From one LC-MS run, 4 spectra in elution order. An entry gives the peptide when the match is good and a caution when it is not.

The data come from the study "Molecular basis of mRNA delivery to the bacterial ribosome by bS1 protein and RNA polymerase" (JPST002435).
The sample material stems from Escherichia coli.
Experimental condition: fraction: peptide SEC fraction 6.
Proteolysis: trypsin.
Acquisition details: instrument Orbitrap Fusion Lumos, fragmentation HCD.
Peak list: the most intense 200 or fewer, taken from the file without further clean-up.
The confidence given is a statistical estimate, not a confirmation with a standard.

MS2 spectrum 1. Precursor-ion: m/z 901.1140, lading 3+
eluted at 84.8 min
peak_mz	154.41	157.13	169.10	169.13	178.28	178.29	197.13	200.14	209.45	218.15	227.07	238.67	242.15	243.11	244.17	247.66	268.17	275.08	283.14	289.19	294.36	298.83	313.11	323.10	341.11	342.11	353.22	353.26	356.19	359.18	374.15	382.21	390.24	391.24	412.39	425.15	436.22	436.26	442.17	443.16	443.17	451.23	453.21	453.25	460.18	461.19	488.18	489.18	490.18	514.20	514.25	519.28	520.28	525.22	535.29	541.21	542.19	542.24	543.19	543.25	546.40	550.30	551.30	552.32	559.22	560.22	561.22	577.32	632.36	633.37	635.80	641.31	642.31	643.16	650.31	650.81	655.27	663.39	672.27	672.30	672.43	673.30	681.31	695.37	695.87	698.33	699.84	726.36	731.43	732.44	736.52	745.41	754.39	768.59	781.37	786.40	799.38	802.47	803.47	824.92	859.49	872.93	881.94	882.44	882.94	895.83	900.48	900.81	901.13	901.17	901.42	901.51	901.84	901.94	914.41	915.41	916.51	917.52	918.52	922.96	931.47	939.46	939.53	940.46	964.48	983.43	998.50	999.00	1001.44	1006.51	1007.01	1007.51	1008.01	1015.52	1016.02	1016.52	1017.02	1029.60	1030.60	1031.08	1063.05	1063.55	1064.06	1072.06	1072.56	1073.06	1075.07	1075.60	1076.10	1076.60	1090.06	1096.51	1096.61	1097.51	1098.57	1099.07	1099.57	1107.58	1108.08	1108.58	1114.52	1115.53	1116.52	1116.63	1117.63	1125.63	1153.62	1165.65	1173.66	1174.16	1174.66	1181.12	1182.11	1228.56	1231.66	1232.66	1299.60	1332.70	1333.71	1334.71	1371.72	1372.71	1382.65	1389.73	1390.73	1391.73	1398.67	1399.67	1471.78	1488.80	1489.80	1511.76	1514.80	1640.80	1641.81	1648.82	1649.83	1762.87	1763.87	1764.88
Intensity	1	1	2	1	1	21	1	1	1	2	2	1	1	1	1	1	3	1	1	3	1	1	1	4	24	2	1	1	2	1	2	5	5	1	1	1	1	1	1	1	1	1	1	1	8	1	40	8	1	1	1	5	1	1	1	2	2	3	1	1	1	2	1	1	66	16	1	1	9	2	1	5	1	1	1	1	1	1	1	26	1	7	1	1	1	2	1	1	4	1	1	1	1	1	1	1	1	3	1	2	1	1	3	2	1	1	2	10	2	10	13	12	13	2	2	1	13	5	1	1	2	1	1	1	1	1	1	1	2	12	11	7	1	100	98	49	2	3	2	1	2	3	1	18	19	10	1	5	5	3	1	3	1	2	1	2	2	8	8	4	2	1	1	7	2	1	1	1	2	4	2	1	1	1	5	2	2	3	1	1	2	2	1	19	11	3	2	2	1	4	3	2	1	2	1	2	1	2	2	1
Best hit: EN(-17.03)NFALPAVNC(+57.02)VGTDSINAVLETAAK
Confidence: 0.55
Alternatives: ENN(-17.03)FALPAVNC(+57.02)VGTDSINAVLETAAK (confidence 0.20)
Too few site-determining ions to place the modification firmly.
Marked peaks for the leading candidate:
1015.52	y20++
1016.02	y20++ iso1
559.22	b5
1016.52	y20++ iso2
488.18	b4
672.30	b6
341.11	b3
1389.73	y14
1072.56	y21++ iso1
1072.06	y21++
560.22	b5 iso1
916.51	y9
1006.51	y20-H2O++
1007.01	y20-H2O++ iso1
1390.73	y14 iso1
1073.06	y21++ iso2
632.36	y6
1108.08	y22++ iso1
1107.58	y22++
460.18	a4
489.18	b4 iso1
1007.51	y20-H2O++ iso2
673.30	b6 iso1
1116.63	y11
917.52	y9 iso1
519.28	y5
1231.66	y12
641.31	int(PAVNC(+57.02)V)
382.21	int(PAVN)
390.24	y4
731.43	y7
1108.58	y22++ iso2
1488.80	y15
323.10	b3-H2O
881.94	y17++
802.47	y8
1332.70	y13
1063.55	y21-H2O++ iso1
542.24	int(PAVNC(+57.02))
268.17	int(PAV)
1029.60	y10
1391.73	y14 iso2
289.19	y3
1489.80	y15 iso1
550.30	y11-NH3++
542.19	b5-NH3
218.15	y2
1762.87	y17
633.37	y6 iso1
1371.72	y14-H2O
1063.05	y21-H2O++
1763.87	y17 iso1
1232.66	y12 iso1
1099.07	y22-NH3++
1372.71	y14-H2O iso1
1117.63	y11 iso1
1099.57	y22-NH3++ iso1
1017.02	y20++ iso3
374.15	int(VNC(+57.02))
169.10	int(PA)
342.11	b3 iso1
1648.82	y16
1030.60	y10 iso1
931.47	y18++
824.92	y16++
227.07	b2
882.44	y17++ iso1
541.21	b5-H2O
803.47	y8 iso1
1333.71	y13 iso1
1064.06	y21-H2O++ iso2
275.08	int(NC(+57.02))
695.37	y14++
918.52	y9 iso2
642.31	int(PAVNC(+57.02)V) iso1
1649.83	y16 iso1
313.11	a3
461.19	a4 iso1
732.44	y7 iso1
1008.01	y20-H2O++ iso3
695.87	y14++ iso1
1471.78	y15-NH3
391.24	y4 iso1
1334.71	y13 iso2
1764.88	y17 iso2
520.28	y5 iso1
939.46	b9
882.94	y17++ iso2
872.93	y17-H2O++
922.96	y18-NH3++
543.19	b5-NH3 iso1
1181.12	y23++
543.25	int(PAVNC(+57.02)) iso1
1098.57	y22-H2O++
490.18	b4 iso2
655.27	b6-NH3
940.46	b9 iso1
561.22	b5 iso2
200.14	y2-H2O
353.22	int(ALPA)

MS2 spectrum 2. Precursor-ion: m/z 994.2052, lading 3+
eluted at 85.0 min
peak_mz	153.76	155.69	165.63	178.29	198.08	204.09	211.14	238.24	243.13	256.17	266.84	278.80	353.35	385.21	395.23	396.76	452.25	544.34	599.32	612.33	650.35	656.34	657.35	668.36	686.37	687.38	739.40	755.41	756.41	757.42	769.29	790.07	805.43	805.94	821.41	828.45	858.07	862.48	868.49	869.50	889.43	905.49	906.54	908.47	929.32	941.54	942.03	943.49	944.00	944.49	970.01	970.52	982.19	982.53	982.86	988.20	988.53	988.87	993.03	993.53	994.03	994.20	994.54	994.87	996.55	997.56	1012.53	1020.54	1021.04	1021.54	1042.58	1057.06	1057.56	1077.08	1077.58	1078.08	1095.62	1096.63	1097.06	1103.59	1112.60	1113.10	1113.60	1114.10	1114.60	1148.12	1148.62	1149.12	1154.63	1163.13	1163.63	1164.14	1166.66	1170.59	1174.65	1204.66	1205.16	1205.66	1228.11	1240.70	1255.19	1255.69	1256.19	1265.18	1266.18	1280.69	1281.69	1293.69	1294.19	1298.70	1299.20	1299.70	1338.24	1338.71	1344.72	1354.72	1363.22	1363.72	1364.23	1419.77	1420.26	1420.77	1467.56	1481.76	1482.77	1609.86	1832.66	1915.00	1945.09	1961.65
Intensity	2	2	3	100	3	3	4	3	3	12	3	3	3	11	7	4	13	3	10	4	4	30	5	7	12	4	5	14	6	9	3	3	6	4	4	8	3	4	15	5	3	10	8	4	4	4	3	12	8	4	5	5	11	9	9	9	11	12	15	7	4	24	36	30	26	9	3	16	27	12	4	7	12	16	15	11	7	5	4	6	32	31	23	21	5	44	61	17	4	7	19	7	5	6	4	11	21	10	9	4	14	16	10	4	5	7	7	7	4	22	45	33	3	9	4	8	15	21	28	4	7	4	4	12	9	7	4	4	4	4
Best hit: AALESTLAAITESLKE(+14.02)GDAVQLVGFGTFK
Confidence: 0.90
Alternatives: n/a
Theoretical neutral mass: 2979.5805 Da
Share of listed intensity explained: 76%
Marked peaks:
1148.62	y22++ iso1
1299.20	y25++ iso1
1148.12	y22++
994.54	prec+++ iso1
1299.70	y25++ iso2
1112.60	y21++
1113.10	y21++ iso1
656.34	y6
994.87	prec+++ iso2
1364.23	y26++ iso2
1021.04	y19++ iso1
996.55	y9
994.20	prec+++
1113.60	y21++ iso2
1298.70	y25++
1114.10	y21++ iso3
1205.16	y23++ iso1
1363.72	y26++ iso1
1149.12	y22++ iso2
1255.69	y24++ iso1
1077.08	y20++
1020.54	y19++
1363.22	y26++
1077.58	y20++ iso1
868.49	y8
1255.19	y24++
755.41	y7
452.25	y4
1481.76	y14
1057.56	b21++ iso1
988.87	prec-H2O+++ iso2
256.17	b3
1021.54	y19++ iso2
943.49	b19++
686.37	b7
1204.66	y23++
385.21	b4
988.53	prec-H2O+++ iso1
1078.08	y20++ iso2
599.32	y5
1205.66	y23++ iso2
1256.19	y24++ iso2
905.49	y17++
988.20	prec-H2O+++
997.56	y9 iso1
1482.77	y14 iso1
1338.71	y13
757.42	b8
944.00	b19++ iso1
828.45	b9
1354.72	y26-NH3++
1609.86	y15
1057.06	b21++
668.36	b7-H2O
1293.69	b26++
1095.62	y10
395.23	y3
1420.26	y27++ iso1
1163.13	b23++
805.43	y15++
756.41	y7 iso1
1103.59	y21-H2O++
739.40	b8-H2O
970.01	y18++
1166.66	y11
657.35	y6 iso1
970.52	y18++ iso1
1096.63	y10 iso1
869.50	y8 iso1
1419.77	y27++
1294.19	b26++ iso1
1420.77	y27++ iso2
805.94	y15++ iso1
687.38	b7 iso1
944.49	b19++ iso2
1042.58	b11
1265.18	b25++
941.54	b10
243.13	int(LE)

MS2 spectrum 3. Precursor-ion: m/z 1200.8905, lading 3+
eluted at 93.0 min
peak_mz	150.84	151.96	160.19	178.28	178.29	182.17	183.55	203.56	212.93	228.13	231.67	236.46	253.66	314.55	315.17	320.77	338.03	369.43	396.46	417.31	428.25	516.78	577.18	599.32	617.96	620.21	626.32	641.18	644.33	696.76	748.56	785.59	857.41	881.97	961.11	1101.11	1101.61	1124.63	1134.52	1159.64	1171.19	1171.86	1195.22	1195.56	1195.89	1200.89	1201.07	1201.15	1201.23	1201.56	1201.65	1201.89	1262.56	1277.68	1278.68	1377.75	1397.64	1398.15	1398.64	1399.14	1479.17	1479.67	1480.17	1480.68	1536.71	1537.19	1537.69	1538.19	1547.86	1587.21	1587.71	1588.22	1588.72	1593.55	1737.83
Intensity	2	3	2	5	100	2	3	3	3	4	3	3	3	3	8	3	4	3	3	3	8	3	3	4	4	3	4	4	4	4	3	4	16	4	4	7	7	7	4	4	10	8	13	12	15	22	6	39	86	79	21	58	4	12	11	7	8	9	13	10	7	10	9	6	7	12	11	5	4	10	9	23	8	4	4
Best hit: VTNLTDYGC(+57.02)FVEIEEGVE(+14.02)GLVHVSEM(+15.99)DWTNK
Confidence: 0.10
Alternatives: VTNLTDYGC(+57.02)FVEIEE(+14.02)GVEGLVHVSEM(+15.99)DWTNK (confidence 0.10); VTNLTDYGC(+57.02)FVE(+14.02)IEEGVEGLVHVSEM(+15.99)DWTNK (confidence 0.10); VTNLTDYGC(+57.02)FVEIE(+14.02)EGVEGLVHVSEM(+15.99)DWTNK (confidence 0.10)
Too few site-determining ions to place the modification firmly.
Marked peaks for the leading candidate:
1201.23	prec+++ iso1
1201.56	prec+++ iso2
1201.89	prec+++ iso3
1588.22	y27++ iso2
1200.89	prec+++
1195.89	prec-NH3+++ iso2
1398.64	y24++ iso2
1195.22	prec-NH3+++
1195.56	prec-NH3+++ iso1
1399.14	y24++ iso3
1479.67	y25++ iso1
1587.21	y27++
1398.15	y24++ iso1
1480.17	y25++ iso2
1587.71	y27++ iso1
1397.64	y24++
1588.72	y27++ iso3
315.17	b3
428.25	b4
1479.17	y25++
1480.68	y25++ iso3
644.33	b6
1262.56	y10
626.32	b6-H2O

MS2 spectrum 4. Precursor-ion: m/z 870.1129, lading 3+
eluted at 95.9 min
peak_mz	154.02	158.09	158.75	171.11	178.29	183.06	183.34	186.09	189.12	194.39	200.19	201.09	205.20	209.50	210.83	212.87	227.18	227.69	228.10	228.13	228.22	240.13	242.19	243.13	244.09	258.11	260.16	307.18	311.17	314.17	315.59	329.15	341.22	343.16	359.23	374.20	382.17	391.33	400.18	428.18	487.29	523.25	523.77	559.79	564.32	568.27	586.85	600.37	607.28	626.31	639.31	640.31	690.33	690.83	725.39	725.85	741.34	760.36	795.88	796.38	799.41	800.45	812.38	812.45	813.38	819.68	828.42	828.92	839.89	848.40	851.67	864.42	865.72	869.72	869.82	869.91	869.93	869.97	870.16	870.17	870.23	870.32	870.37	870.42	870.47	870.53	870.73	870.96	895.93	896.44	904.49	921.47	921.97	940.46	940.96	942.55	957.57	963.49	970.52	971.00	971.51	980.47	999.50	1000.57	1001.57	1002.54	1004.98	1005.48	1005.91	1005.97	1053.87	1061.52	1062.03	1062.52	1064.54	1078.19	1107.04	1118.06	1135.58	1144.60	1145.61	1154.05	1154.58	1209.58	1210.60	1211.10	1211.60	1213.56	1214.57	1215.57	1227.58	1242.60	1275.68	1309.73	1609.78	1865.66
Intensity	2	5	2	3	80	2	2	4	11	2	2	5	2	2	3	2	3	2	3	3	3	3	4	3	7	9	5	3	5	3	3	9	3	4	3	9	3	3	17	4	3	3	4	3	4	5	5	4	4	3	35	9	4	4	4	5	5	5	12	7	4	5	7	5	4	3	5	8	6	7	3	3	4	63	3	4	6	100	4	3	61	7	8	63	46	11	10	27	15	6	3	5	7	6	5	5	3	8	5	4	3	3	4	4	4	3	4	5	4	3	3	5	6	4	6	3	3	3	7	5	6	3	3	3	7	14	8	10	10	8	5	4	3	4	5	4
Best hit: AAGEAPAAPQVTAEDASASLAELLNAGL
Confidence: 0.99
Alternatives: n/a
Theoretical neutral mass: 2607.3028 Da
Share of listed intensity explained: 16%
Marked peaks:
639.31	b8
400.18	b5
189.12	y2
258.11	int(AGE)
329.15	b4
640.31	b8 iso1
374.20	y4
963.49	b11
1135.58	b13
1064.54	b12
260.16	y3
568.27	b7
800.45	y8
311.17	int(APAA)
1000.57	y10
564.32	int(PAAPQV)
1001.57	y10 iso1
600.37	y6
487.29	y5
240.13	int(APA)
626.31	int(PQVTAE)
864.42	b10
314.17	int(LAE)
171.11	y2-H2O
341.22	int(LLN)
382.17	b5-H2O